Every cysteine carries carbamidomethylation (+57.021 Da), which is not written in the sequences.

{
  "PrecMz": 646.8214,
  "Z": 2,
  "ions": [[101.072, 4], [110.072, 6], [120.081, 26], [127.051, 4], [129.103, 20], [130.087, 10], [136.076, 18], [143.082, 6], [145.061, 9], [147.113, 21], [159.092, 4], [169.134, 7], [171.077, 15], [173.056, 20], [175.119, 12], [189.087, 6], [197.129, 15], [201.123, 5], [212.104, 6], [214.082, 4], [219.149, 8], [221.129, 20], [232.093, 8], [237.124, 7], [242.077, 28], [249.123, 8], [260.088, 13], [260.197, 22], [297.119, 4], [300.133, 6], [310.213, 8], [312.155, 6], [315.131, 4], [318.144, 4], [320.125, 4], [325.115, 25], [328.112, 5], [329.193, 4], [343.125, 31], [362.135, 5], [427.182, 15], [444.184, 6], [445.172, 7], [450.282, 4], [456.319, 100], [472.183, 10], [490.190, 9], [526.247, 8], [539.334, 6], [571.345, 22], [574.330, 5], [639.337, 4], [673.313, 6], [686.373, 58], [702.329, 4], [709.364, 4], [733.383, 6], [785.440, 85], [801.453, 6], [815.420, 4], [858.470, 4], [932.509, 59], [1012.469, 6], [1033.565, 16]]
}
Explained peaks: 147.113: y1 +K | 260.197: y2 +I | 456.319: y4 +PV | 571.345: y5 +D | 686.373: y6 +D | 785.440: y7 +V | 932.509: y8 +F | 1033.565: y9 +T | 173.056: b2 +DG | 260.088: b3 +S | 129.103: y1-H2O | 130.087: y1-NH3 | 242.077: b3-H2O | 343.125: b4-H2O | 490.190: b5-H2O | 145.061: a2 | 232.093: a3 | 169.134: int PV-CO | 171.077: int ST-H2O | 189.087: int ST | 197.129: int PV | 221.129: int TF-CO | 249.123: int TF | 310.213: int PVI | 312.155: int DPV | 328.112: int DDP | 427.182: int VDDP | 120.081: immonium F
Interpretation: DGSTFVDDPVIK
Probability correct: 99%
PTMs: none
Elemental formula: C57H89N13O21
Intensity explained: 74%
Cleavages seen: 9 of 11
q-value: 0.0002
From protein: CCT-theta (Tb10.6k15.2330, Q38AE5)
Residues: 14-25
Organism: Trypanosoma brucei
Measured neutral mass: 1291.628 Da

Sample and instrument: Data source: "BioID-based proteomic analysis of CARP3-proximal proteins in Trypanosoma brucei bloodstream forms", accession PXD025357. The sample analysed here came from Trypanosoma brucei. Experimental condition: material: cells; time: bloodstream form. Enzyme used for proteolysis: trypsin. The spectra were recorded on Q Exactive. The peak lists were processed by MaxQuant, which moves fragments of known charge to their 1+ m/z.